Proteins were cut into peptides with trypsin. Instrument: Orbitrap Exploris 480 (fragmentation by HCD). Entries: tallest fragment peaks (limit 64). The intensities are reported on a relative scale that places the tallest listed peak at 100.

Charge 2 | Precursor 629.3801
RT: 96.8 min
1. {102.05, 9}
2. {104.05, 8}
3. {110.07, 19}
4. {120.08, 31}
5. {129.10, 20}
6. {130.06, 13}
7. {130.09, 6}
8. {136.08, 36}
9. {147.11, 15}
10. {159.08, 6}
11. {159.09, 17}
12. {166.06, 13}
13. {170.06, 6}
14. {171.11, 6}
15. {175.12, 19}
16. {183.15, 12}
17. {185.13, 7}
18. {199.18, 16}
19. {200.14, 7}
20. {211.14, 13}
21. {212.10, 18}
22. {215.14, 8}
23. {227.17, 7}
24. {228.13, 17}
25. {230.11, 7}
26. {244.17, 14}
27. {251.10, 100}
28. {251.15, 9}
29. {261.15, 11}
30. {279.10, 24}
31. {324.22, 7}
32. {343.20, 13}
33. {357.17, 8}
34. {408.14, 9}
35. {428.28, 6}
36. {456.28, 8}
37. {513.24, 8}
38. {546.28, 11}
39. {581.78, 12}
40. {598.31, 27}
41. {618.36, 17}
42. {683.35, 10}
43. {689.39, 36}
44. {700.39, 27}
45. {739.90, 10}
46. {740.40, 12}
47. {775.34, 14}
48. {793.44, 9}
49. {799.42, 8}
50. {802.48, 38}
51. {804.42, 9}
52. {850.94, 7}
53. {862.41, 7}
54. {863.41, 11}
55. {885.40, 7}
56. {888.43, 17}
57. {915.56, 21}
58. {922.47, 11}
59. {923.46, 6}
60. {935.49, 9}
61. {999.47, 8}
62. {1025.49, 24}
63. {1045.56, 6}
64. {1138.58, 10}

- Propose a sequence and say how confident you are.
  * GTALLLASTALAR [99%]

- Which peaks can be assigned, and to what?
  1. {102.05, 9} ?
2. {104.05, 8} ?
3. {110.07, 19} ?
4. {120.08, 31} ?
5. {129.10, 20} ?
6. {130.06, 13} ?
7. {130.09, 6} ?
8. {136.08, 36} ?
9. {147.11, 15} ?
10. {159.08, 6} b2
11. {159.09, 17} ?
12. {166.06, 13} ?
13. {170.06, 6} ?
14. {171.11, 6} ?
15. {175.12, 19} y1
16. {183.15, 12} ?
17. {185.13, 7} ?
18. {199.18, 16} ?
19. {200.14, 7} ?
20. {211.14, 13} ?
21. {212.10, 18} b3-H2O
22. {215.14, 8} ?
23. {227.17, 7} ?
24. {228.13, 17} ?
25. {230.11, 7} b3
26. {244.17, 14} ?
27. {251.10, 100} ?
28. {251.15, 9} ?
29. {261.15, 11} ?
30. {279.10, 24} ?
31. {324.22, 7} ?
32. {343.20, 13} b4
33. {357.17, 8} ?
34. {408.14, 9} ?
35. {428.28, 6} ?
36. {456.28, 8} b5
37. {513.24, 8} ?
38. {546.28, 11} ?
39. {581.78, 12} ?
40. {598.31, 27} ?
41. {618.36, 17} y6
42. {683.35, 10} ?
43. {689.39, 36} y7
44. {700.39, 27} ?
45. {739.90, 10} ?
46. {740.40, 12} ?
47. {775.34, 14} ?
48. {793.44, 9} ?
49. {799.42, 8} ?
50. {802.48, 38} y8
51. {804.42, 9} ?
52. {850.94, 7} ?
53. {862.41, 7} ?
54. {863.41, 11} ?
55. {885.40, 7} ?
56. {888.43, 17} ?
57. {915.56, 21} y9
58. {922.47, 11} ?
59. {923.46, 6} ?
60. {935.49, 9} ?
61. {999.47, 8} ?
62. {1025.49, 24} ?
63. {1045.56, 6} ?
64. {1138.58, 10} ?